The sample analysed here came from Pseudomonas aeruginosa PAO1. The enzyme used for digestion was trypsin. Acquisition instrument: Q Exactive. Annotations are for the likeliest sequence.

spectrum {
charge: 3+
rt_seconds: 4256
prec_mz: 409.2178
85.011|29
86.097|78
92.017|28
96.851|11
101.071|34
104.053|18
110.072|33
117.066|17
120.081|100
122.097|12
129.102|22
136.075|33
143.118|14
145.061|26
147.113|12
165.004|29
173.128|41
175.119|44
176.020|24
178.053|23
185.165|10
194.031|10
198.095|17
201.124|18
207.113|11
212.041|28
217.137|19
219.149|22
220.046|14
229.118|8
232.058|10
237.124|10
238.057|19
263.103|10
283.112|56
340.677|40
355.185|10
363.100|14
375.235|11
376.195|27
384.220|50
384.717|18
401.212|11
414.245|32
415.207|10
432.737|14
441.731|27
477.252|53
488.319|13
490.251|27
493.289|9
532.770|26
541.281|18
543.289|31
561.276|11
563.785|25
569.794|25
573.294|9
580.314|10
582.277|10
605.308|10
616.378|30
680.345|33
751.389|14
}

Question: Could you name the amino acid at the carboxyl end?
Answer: The residue is arginine (R).

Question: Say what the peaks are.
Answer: imm(L/I) at 86.097, imm(H) at 110.072, imm(F) at 120.081, y1 at 175.119, a2 at 219.149, y6 2+ at 340.677, y7 2+ at 376.195, y4 at 414.245, y8 2+ at 432.737, y9 2+ at 490.251, y5 at 543.289, y10 2+ at 563.785, y6 at 680.345, y7 at 751.389

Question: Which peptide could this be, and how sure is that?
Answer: VFDLAHEAPAR (0.99)

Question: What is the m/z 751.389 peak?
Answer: m/z 751.389 represents y7, namely the last 7 residues (AHEAPAR), charge 1+.

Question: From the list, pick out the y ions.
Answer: y1, y4, y5, y6, y7, y8, y9 and y10.

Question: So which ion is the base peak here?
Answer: The m/z 120.081 peak is imm(F), meaning the immonium ion of phenylalanine.

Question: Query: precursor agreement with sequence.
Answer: The expected m/z is 409.2157, making the error +5.3 ppm.